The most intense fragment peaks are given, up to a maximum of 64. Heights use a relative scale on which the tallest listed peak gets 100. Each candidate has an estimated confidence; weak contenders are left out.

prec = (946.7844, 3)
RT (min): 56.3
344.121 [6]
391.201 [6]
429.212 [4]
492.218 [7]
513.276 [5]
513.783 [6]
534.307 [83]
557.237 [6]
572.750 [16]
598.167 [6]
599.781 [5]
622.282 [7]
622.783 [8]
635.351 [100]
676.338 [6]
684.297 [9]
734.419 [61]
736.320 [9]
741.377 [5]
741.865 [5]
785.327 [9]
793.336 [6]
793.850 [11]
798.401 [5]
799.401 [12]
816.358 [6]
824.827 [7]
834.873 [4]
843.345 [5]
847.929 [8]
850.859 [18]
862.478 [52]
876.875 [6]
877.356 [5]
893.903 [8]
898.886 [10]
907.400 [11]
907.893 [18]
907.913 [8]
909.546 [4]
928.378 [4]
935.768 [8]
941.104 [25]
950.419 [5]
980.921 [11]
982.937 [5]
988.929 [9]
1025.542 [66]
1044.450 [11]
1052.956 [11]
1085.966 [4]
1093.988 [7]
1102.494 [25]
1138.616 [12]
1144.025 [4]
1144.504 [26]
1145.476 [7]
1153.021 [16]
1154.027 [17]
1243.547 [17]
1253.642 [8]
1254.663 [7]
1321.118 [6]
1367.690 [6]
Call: QATAHC[+71.0371]PNSYVNNNDIYQVTPVYR, 90%
Modified residues: propionamide on C6
Chemical formula: C123H184N36O40S
Error: +4.3 ppm
Share of listed intensity explained: 76%
Cleavages seen: 11 of 23
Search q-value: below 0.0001
Organism: Homo sapiens
Precursor neutral mass: 2837.331 Da
Order taken from the database: Q1-Y10, P21-R24
Fragment ions: 344.121 internal NND; 391.201 internal YQV; 492.218 b5-NH3; 513.276 y8++; 513.783 y8++ isotope; 534.307 y4; 572.750 b10++; 622.282 b11++; 622.783 b11++ isotope; 635.351 y5; 734.419 y6; 736.320 b13++; 741.377 y12++; 793.336 b14++; 798.401 y13++; 847.929 y14++; 850.859 b15++; 862.478 y7; 877.356 b8-NH3; 898.886 b16-NH3++; 907.400 b16++; 941.104 parent-NH3+++; 988.929 b17++; 1025.542 y8; 1044.450 b18-NH3++; 1052.956 b18++; 1093.988 b19-NH3++; 1102.494 b19++; 1138.616 y9; 1144.025 b20-H2O++; 1144.504 b10; 1153.021 b20++; 1243.547 b11; 1253.642 y10; 1367.690 y11

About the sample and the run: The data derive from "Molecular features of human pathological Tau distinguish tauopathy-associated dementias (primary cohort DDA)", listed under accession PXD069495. The sample was obtained from Homo sapiens. Experimental condition: material: cerebral cortex; clinical group: Alzheimer disease; extract: sarkosyl-insoluble fraction. The proteins were cleaved with trypsin. Spectra were acquired on timsTOF Pro.